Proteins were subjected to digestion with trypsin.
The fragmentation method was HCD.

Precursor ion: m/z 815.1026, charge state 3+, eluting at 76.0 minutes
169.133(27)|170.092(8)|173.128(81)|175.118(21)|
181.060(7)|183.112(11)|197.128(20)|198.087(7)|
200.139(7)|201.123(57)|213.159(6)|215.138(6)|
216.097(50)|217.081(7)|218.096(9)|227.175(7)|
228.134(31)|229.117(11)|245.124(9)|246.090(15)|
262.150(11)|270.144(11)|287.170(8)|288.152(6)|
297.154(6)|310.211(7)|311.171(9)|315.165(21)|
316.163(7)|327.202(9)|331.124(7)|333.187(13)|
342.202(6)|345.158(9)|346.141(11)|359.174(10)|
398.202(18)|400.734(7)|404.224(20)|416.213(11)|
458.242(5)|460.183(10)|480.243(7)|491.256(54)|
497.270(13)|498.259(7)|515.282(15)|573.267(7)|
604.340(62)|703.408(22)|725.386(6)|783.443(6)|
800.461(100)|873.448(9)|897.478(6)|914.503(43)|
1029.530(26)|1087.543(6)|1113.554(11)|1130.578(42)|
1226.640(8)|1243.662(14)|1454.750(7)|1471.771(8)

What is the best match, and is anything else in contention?
SLSQVLNMVDLLTDNPVLSAASR [0.99]

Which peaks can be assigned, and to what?
175.118: y1 | 262.150: y2 | 333.187: y3 | 404.224: y4 | 491.256: y5 | 604.340: y6 | 703.408: y7 | 800.461: y8 | 400.734: y8²⁺ | 914.503: y9 | 1029.530: y10 | 1130.578: y11 | 1243.662: y12 | 1471.771: y14 | 201.123: b2 | 288.152: b3 | 416.213: b4 | 515.282: b5 | 873.448: b8 | 1087.543: b10 | 245.124: y2-NH3 | 316.163: y3-NH3 | 897.478: y9-NH3 | 1113.554: y11-NH3 | 1226.640: y12-NH3 | 1454.750: y14-NH3 | 183.112: b2-H2O | 270.144: b3-H2O | 398.202: b4-H2O | 497.270: b5-H2O | 498.259: b5-NH3 | 725.386: b7-NH3 | 173.128: a2 | 169.133: internal PV-CO | 197.128: internal PV | 198.087: internal SQ-H2O | 200.139: internal QV-CO | 213.159: internal VL | 215.138: internal LT | 216.097: internal SQ | 217.081: internal TD | 218.096: internal NM-CO | 227.175: internal LL | 228.134: internal QV | 229.117: internal DL | 246.090: internal NM | 297.154: internal SQV-H2O | 310.211: internal PVL | 311.171: internal NPV | 315.165: internal SQV | 327.202: internal VLN | 331.124: internal TDN | 342.202: internal DLL | 345.158: internal NMV | 346.141: internal MVD | 359.174: internal LNM | 458.242: internal VLNM | 460.183: internal NMVD

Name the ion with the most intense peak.
The annotation at m/z 800.461 is y8, which stands for the last 8 residues (PVLSAASR), charge 1+.

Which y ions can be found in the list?
y1, y2, y3, y4, y5, y6, y7, y8, y9, y10, y11, y12 and y14.

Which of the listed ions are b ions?
b2, b3, b4, b5, b8 and b10.